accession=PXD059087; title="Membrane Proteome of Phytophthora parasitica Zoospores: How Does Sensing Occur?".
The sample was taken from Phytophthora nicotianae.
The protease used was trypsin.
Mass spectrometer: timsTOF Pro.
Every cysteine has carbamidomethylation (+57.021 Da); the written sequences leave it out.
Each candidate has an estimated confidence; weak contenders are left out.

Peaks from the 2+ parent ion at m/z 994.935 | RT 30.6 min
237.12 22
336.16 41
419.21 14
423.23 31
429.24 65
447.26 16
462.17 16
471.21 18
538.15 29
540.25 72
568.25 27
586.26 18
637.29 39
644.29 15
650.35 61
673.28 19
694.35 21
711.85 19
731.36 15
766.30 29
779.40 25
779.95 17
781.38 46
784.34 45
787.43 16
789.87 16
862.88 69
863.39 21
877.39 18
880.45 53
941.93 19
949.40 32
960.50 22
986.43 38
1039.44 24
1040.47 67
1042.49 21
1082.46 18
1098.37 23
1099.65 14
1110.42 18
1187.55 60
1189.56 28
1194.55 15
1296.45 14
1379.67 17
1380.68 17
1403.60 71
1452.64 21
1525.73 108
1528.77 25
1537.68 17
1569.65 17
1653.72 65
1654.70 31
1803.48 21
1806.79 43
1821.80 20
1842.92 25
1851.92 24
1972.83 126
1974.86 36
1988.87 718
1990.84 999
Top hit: TYASYSEFCTEGGIEFK (prob. 99%)
PTMs: only the fixed ones; Elemental formula: C89H125N19O31S; Calculated mass: 1987.8510 Da; Explained intensity: 38%; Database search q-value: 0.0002; Measured neutral mass: 1987.855 Da; Cleavage: one end was not made by the enzyme; Residues whose order the peaks leave open: T1-Y2, S4-Y5, G12-I14, E15-K17
Annotation: 423.23 is y3 +EFK, 650.35 is y6 +GGI, 779.40 is y7 +E, 880.45 is y8 +T, 1040.47 is y9 +C, 1187.55 is y10 +F, 1403.60 is y12 +SE, 1653.72 is y14 +SY, 862.88 is y15^2+ +A, 336.16 is b3 +TYA, 586.26 is b5 +SY, 673.28 is b6 +S, 949.40 is b8 +EF, 568.25 is b5-H2O, 237.12 is a2, 986.43 is precursor-NH3^2+, 1988.87 is precursor